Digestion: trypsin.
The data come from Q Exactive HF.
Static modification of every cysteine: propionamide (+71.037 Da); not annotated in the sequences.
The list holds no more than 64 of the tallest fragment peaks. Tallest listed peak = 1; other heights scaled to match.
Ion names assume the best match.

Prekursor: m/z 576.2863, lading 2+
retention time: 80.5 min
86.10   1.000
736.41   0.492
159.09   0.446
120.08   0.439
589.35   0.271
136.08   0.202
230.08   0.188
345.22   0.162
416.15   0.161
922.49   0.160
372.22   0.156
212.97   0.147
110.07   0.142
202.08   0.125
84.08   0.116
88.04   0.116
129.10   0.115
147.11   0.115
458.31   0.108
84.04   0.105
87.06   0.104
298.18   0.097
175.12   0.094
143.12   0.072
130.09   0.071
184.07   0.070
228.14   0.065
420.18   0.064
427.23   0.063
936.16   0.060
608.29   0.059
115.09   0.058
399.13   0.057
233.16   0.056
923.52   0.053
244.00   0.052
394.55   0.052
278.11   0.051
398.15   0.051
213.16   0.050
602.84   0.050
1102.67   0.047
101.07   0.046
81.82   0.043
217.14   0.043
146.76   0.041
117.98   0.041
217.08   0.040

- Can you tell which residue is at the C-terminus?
  It is arginine (R).

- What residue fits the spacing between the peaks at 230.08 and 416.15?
  The observed gap, 186.07, agrees with the residue mass of tryptophan (W), 186.08.

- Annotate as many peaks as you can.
  y1: 175.12
y3: 345.22
y4: 458.31
y5: 589.35
y6: 736.41
y7: 922.49
b2: 230.08
b3: 416.15
b3-H2O: 398.15
b3-NH3: 399.13
a1: 87.06
a2: 202.08
Imm-L/I: 86.10
Imm-D: 88.04
Imm-F: 120.08
Imm-W: 159.09

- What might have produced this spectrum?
  NDWFMLGLR (99%)

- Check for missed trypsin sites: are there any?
  Zero missed sites.

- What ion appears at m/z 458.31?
  The ion y4 accounts for m/z 458.31: the last 4 residues (LGLR), charge 1+.

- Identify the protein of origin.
  Sex hormone-binding globulin (SHBG, F6PWN7), residues 116 to 124.